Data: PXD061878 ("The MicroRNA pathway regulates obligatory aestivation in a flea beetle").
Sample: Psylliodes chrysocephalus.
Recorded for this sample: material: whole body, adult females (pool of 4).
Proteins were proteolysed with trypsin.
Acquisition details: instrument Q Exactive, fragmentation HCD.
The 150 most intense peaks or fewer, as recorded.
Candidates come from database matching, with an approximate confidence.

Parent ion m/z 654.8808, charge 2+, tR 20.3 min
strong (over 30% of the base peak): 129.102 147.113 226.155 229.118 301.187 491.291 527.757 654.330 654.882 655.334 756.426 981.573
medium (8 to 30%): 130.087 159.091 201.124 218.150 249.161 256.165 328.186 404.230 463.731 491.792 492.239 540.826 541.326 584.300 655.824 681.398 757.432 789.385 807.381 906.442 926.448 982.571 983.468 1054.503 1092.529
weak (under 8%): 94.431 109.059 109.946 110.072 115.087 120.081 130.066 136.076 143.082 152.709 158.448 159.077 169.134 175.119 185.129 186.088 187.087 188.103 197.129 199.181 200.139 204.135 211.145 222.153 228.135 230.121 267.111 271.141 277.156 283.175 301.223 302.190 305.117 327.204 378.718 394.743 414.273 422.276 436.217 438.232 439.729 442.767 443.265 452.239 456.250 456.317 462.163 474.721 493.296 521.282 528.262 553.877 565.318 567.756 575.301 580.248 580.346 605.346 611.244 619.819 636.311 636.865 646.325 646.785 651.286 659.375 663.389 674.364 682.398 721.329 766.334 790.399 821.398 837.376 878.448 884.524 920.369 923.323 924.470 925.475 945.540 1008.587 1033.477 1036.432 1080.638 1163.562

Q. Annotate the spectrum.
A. y1-H2O = 129.102 | y1-NH3 = 130.087 | y1 = 147.113 | internal-AS = 159.077 | internal-VP-CO = 169.134 | internal-VP = 197.129 | a2 = 201.124 | y2 = 204.135 | internal-PK = 226.155 | b2 = 229.118 | b2+i = 230.121 | y3-H2O = 283.175 | y3 = 301.187 | y3+i = 302.190 | b3 = 328.186 | y8^2 = 378.718 | internal-VPKP = 422.276 | y9^2 = 442.767 | y9^2+i = 443.265 | y10^2 = 491.291 | y10^2+i = 491.792 | y11^2 = 540.826 | y11^2+i = 541.326 | internal-PKPVAS = 580.346 | y12^2 = 605.346 | precursor^2 = 654.882 | y7 = 659.375 | y8 = 756.426 | y8+i = 757.432 | y9 = 884.524 | y10 = 981.573 | y10+i = 982.571 | b10 = 1008.587 | y11 = 1080.638

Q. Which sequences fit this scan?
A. VEVPKPVASTPGK, probability 99%
Likely co-fragmented peptide: AAIAGHDGNVWAK [z=2] - b2 = 143.082 | y2 = 218.150 | b3 = 256.165 | b4 = 327.204 | y3 = 404.230 | b6 = 521.282 | b7 = 636.311 | y6 = 674.364 | y7 = 789.385 | b9 = 807.381 | b10 = 906.442 | y8 = 926.448 | y9 = 983.468 | y10 = 1054.503 | b11 = 1092.529 | b12 = 1163.562